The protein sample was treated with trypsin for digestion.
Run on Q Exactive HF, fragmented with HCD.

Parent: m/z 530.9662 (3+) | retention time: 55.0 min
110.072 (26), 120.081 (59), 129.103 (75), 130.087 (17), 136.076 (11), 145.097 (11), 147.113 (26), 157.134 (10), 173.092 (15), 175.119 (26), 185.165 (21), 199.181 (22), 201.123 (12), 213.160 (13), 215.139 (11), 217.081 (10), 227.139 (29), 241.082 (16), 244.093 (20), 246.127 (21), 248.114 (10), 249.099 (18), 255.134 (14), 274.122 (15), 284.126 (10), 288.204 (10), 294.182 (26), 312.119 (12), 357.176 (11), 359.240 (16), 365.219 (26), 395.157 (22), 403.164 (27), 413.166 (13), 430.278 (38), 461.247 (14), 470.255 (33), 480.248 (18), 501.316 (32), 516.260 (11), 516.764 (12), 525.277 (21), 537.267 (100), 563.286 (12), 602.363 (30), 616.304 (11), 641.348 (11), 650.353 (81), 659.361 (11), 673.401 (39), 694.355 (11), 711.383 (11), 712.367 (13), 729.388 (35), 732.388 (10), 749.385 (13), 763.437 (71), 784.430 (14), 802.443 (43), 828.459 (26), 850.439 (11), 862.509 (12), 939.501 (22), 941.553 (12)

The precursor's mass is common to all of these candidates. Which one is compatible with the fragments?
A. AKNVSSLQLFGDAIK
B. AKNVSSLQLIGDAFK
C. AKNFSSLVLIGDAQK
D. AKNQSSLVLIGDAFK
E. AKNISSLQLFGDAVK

D; AKNQSSLVLIGDAFK. Matches (b and y ions) = 5 for A, 9 for B, 2 for C, 11 for D and 1 for E.

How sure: confident
Peak annotations: 120.08 immonium F | 129.10 y1-H2O | 130.09 y1-NH3 | 147.11 y1 | 244.09 int. GDA | 294.18 y2 | 357.18 int. IGDA | 365.22 y3 | 480.25 y4 | 537.27 y5 | 616.30 b6 | 650.35 y6 | 711.38 b7-H2O | 712.37 b7-NH3 | 729.39 b7 | 763.44 y7 | 828.46 b8 | 862.51 y8